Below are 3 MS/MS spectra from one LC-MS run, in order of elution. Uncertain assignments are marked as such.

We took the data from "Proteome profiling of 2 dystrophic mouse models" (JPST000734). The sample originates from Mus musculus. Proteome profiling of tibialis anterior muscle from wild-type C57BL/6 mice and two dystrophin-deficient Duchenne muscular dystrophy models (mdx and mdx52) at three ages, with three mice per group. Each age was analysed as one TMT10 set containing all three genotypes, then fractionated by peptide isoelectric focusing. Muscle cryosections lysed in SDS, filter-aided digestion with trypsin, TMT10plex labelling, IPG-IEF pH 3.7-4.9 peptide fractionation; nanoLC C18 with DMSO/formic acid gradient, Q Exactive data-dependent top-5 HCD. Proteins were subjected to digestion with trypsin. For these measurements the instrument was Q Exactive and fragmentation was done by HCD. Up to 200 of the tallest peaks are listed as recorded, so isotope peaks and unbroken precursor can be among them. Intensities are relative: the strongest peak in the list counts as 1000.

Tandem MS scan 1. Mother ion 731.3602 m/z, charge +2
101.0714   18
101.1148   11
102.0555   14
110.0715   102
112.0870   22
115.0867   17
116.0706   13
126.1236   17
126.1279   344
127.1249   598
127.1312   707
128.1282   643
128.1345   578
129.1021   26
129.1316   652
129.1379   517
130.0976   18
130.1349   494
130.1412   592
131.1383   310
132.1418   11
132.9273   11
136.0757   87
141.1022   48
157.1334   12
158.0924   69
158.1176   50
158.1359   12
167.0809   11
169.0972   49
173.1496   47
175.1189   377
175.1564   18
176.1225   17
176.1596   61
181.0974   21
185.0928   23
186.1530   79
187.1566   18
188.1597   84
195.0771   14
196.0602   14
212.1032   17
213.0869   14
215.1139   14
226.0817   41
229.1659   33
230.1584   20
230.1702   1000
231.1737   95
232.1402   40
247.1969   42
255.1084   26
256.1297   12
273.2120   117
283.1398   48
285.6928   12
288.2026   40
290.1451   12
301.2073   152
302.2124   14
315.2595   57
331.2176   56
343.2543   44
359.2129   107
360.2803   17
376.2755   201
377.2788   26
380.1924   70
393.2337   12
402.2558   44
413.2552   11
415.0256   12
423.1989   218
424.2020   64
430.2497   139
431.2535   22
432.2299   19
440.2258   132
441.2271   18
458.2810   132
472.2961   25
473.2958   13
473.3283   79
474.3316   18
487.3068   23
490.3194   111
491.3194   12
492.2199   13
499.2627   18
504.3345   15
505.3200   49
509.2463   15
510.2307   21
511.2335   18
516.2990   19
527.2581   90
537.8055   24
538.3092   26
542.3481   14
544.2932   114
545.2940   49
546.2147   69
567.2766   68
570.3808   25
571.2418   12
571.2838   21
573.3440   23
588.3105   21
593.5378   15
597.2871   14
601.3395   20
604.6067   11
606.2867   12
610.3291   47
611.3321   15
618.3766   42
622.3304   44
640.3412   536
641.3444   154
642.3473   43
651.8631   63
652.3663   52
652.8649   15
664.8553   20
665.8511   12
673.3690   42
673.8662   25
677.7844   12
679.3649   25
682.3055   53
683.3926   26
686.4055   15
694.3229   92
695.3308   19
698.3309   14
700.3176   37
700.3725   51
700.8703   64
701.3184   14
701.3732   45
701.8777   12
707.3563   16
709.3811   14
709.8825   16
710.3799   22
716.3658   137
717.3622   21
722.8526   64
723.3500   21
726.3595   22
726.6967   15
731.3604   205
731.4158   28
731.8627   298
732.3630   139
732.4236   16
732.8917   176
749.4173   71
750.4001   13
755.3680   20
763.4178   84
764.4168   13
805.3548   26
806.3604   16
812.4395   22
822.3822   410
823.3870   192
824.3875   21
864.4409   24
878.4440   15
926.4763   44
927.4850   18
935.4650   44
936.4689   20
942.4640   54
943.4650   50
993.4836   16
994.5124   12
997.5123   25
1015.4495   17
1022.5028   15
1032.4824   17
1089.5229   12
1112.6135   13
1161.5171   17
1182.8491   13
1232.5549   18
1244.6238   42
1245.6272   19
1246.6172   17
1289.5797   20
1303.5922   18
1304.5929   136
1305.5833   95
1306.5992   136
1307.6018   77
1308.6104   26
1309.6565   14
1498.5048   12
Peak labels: [(175.1189, "y1"), (440.2258, "y4"), (527.2581, "y5"), (640.3412, "y6"), (755.3680, "y7"), (1032.4824, "y9"), (1161.5171, "y10"), (301.2073, "b1"), (430.2497, "b2"), (544.2932, "b3"), (707.3563, "b4"), (822.3822, "b5"), (935.4650, "b6"), (1022.5028, "b7"), (158.0924, "y1-NH3"), (255.1084, "y2-NH3"), (423.1989, "y4-NH3"), (509.2463, "y5-H2O"), (510.2307, "y5-NH3"), (622.3304, "y6-H2O"), (1015.4495, "y9-NH3"), (805.3548, "b5-NH3"), (273.2120, "a1"), (402.2558, "a2"), (516.2990, "a3"), (679.3649, "a4"), (722.8526, "precursor-NH3++"), (731.3604, "precursor++"), (256.1297, "internal-SPA"), (102.0555, "imm. E"), (112.0870, "imm. R-NH3"), (136.0757, "imm. Y"), (230.1702, "cleaved tag"), (126.1236, "reporter"), (126.1279, "reporter"), (127.1249, "reporter"), (127.1312, "reporter"), (128.1282, "reporter"), (128.1345, "reporter"), (129.1316, "reporter"), (129.1379, "reporter"), (130.1349, "reporter"), (130.1412, "reporter"), (131.1383, "reporter"), (132.1418, "reporter iso1"), (176.1225, "y1 iso1"), (231.1737, "cleaved tag iso1"), (302.2124, "b1 iso1"), (424.2020, "y4-NH3 iso1"), (431.2535, "b2 iso1"), (441.2271, "y4 iso1"), (545.2940, "b3 iso1"), (641.3444, "y6 iso1"), (642.3473, "y6 iso2"), (723.3500, "precursor-NH3++ iso1"), (731.8627, "precursor++ iso1"), (732.3630, "precursor++ iso2"), (806.3604, "b5-NH3 iso1"), (823.3870, "b5 iso1"), (824.3875, "b5 iso2"), (936.4689, "b6 iso1")]
Top hit: (tmt)-AENYDISPAD(-h2o)R (90%)

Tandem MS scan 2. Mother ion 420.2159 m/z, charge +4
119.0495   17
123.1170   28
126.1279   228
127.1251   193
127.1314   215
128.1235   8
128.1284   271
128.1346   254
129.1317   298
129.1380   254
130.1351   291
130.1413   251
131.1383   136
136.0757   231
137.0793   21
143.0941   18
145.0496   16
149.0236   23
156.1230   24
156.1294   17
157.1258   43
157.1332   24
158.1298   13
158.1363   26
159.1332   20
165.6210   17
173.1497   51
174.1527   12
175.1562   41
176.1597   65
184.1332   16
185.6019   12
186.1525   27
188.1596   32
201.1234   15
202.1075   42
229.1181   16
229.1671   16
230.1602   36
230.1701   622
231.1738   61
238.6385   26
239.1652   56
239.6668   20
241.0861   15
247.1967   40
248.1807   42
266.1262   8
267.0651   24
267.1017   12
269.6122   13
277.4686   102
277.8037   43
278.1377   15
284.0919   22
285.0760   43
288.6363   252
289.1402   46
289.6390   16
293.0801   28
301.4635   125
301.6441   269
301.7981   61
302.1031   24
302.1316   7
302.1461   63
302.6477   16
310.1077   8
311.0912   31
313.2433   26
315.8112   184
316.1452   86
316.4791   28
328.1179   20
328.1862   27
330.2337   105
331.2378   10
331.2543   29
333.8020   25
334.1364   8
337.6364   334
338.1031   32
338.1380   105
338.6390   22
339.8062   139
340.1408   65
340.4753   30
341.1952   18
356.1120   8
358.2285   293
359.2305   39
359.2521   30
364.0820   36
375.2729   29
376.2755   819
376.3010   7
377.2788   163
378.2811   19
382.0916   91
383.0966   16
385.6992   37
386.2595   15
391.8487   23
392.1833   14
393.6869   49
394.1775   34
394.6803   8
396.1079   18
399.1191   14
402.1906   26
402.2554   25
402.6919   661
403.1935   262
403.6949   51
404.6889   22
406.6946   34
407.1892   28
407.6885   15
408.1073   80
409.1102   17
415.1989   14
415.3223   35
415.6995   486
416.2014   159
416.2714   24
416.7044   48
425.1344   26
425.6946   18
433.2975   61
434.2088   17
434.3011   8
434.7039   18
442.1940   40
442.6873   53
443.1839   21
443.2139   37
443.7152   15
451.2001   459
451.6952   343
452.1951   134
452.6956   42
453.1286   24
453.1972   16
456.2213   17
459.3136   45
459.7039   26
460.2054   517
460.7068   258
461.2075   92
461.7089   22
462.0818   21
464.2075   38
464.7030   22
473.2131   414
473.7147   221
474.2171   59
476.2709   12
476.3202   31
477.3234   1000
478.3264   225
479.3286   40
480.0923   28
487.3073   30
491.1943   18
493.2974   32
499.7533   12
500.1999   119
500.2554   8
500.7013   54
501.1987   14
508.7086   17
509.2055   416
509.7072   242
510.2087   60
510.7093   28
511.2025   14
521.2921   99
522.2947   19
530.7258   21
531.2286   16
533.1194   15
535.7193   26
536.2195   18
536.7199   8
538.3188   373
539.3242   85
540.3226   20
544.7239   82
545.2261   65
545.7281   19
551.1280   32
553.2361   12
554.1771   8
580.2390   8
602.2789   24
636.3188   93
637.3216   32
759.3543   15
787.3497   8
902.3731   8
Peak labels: [(376.2755, "y1"), (477.3234, "y2"), (239.1652, "y2++"), (358.2285, "b1"), (521.2921, "b2"), (787.3497, "b4"), (902.3731, "b5"), (359.2521, "y1-NH3"), (459.3136, "y2-H2O"), (230.1602, "y2-H2O++"), (330.2337, "a1"), (493.2974, "a2"), (759.3543, "a4"), (382.0916, "internal-D(ca)ID"), (136.0757, "imm. Y"), (230.1701, "cleaved tag"), (126.1279, "reporter"), (127.1251, "reporter"), (127.1314, "reporter"), (128.1235, "reporter"), (128.1284, "reporter"), (128.1346, "reporter"), (129.1317, "reporter"), (129.1380, "reporter"), (130.1351, "reporter"), (130.1413, "reporter"), (131.1383, "reporter"), (137.0793, "imm. Y iso1"), (231.1738, "cleaved tag iso1"), (239.6668, "y2++ iso1"), (331.2378, "a1 iso1"), (359.2305, "b1 iso1"), (377.2788, "y1 iso1"), (378.2811, "y1 iso2"), (383.0966, "internal-D(ca)ID iso1"), (478.3264, "y2 iso1"), (479.3286, "y2 iso2"), (522.2947, "b2 iso1")]
Top hit: (tmt)-QYDIDDAITK(tmt) with a calcium ion in place of two protons (+37.947 Da); the site is not settled (40%)

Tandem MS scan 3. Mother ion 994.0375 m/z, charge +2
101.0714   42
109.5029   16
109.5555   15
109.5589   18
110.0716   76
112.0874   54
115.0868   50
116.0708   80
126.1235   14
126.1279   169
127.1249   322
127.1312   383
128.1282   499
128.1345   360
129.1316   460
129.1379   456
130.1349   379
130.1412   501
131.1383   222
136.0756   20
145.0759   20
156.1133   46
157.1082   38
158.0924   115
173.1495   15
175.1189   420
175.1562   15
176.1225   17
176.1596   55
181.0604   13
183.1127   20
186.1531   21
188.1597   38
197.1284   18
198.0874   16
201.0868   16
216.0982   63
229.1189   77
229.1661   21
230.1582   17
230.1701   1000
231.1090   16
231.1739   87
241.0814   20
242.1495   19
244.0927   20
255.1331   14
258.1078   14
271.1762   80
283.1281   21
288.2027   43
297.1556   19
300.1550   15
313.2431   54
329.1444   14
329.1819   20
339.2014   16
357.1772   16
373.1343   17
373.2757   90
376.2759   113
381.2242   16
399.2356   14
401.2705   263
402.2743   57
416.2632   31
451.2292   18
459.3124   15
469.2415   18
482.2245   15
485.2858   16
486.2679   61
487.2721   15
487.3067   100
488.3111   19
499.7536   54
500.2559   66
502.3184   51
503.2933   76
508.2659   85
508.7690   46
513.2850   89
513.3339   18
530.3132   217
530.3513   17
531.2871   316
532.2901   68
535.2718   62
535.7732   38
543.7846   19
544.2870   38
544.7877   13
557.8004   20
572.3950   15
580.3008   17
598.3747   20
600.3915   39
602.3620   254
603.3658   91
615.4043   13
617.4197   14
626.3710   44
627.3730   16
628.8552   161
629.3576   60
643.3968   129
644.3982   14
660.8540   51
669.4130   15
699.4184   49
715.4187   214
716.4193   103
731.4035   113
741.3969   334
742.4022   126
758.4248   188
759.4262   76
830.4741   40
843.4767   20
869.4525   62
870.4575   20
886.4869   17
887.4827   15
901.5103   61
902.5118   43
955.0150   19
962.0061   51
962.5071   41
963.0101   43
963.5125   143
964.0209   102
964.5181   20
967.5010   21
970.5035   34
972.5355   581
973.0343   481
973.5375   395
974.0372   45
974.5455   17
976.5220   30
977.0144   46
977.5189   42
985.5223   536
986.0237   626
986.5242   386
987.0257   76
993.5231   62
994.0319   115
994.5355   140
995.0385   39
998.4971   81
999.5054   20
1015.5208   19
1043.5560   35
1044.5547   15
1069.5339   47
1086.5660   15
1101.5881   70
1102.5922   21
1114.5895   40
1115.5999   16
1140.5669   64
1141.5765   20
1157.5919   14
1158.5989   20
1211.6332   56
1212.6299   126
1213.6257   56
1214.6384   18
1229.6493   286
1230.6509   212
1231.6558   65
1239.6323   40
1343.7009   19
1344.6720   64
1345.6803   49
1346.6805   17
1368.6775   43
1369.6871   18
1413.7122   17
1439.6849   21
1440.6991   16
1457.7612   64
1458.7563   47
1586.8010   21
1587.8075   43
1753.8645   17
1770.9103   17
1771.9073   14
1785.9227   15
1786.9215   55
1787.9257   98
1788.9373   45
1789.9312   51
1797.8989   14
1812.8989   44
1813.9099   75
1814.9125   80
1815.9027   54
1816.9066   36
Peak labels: [(376.2759, "y1"), (513.3339, "y2"), (1101.5881, "y6"), (1229.6493, "y7"), (1344.6720, "y8"), (1457.7612, "y9"), (530.3132, "b3"), (643.3968, "b4"), (758.4248, "b5"), (886.4869, "b6"), (1211.6332, "y7-H2O"), (1212.6299, "y7-NH3"), (513.2850, "b3-NH3"), (626.3710, "b4-NH3"), (741.3969, "b5-NH3"), (869.4525, "b6-NH3"), (401.2705, "a2"), (502.3184, "a3"), (615.4043, "a4"), (985.5223, "precursor-NH3++"), (994.0319, "precursor++"), (357.1772, "internal-LDQ"), (101.0714, "imm. Q"), (110.0716, "imm. H"), (230.1701, "cleaved tag"), (126.1235, "reporter"), (126.1279, "reporter"), (127.1249, "reporter"), (127.1312, "reporter"), (128.1282, "reporter"), (128.1345, "reporter"), (129.1316, "reporter"), (129.1379, "reporter"), (130.1349, "reporter"), (130.1412, "reporter"), (131.1383, "reporter"), (231.1739, "cleaved tag iso1"), (402.2743, "a2 iso1"), (627.3730, "b4-NH3 iso1"), (644.3982, "b4 iso1"), (742.4022, "b5-NH3 iso1"), (759.4262, "b5 iso1"), (870.4575, "b6-NH3 iso1"), (887.4827, "b6 iso1"), (986.0237, "precursor-NH3++ iso1"), (986.5242, "precursor-NH3++ iso2"), (987.0257, "precursor-NH3++ iso3"), (994.5355, "precursor++ iso1"), (995.0385, "precursor++ iso2"), (1102.5922, "y6 iso1"), (1213.6257, "y7-NH3 iso1"), (1214.6384, "y7-NH3 iso2"), (1230.6509, "y7 iso1"), (1231.6558, "y7 iso2"), (1345.6803, "y8 iso1"), (1346.6805, "y8 iso2"), (1458.7563, "y9 iso1")]
Top hit: (tmt)-AQTLDQW(diox)LEQHK(tmt) (85%)